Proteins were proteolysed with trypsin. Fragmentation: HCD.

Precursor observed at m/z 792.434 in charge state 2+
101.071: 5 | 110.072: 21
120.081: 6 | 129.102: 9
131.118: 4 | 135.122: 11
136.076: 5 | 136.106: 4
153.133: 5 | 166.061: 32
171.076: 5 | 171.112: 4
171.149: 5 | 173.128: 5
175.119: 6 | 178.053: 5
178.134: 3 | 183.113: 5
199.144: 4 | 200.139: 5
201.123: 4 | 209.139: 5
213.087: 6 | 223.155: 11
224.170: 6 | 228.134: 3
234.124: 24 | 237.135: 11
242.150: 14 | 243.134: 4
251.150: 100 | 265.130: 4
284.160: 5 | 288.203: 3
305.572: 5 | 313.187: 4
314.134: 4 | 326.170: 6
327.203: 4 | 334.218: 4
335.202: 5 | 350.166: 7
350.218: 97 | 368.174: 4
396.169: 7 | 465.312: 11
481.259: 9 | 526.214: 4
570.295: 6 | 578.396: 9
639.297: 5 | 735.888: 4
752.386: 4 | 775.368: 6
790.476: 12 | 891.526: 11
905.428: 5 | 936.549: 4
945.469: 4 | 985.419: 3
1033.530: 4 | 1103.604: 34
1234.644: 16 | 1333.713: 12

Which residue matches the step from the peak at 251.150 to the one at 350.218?
With a residue mass of 99.068, valine (V) matches the gap of 99.068.

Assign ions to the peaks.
{"y1": 153.133, "y2": 224.170, "y4": 465.312, "y5": 578.396, "y7": 790.476, "y8": 891.526, "y10": 1103.604, "y11": 1234.644, "y12": 1333.713, "y13²⁺": 735.888, "b2": 251.150, "b3": 350.218, "b4": 481.259, "y1-H2O": 135.122, "y1-NH3": 136.106, "y3-H2O": 334.218, "y3-NH3": 335.202, "a2": 223.155, "internal-HV-CO": 209.139, "internal-PD": 213.087, "internal-HV": 237.135, "internal-LQ": 242.150, "internal-LQA": 313.187, "internal-PDT": 314.134, "internal-PDI": 326.170, "internal-HVM": 368.174, "internal-PDTPD": 526.214, "internal-PDTPDI": 639.297, "imm Q": 101.071, "imm H": 110.072}

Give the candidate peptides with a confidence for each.
IHVMPDTPDILQAK[Label:13C(6)]
Match confidence: high, 99%
Runners-up: none

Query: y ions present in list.
y1, y2, y4, y5, y7, y8, y10, y11, y12 and y13.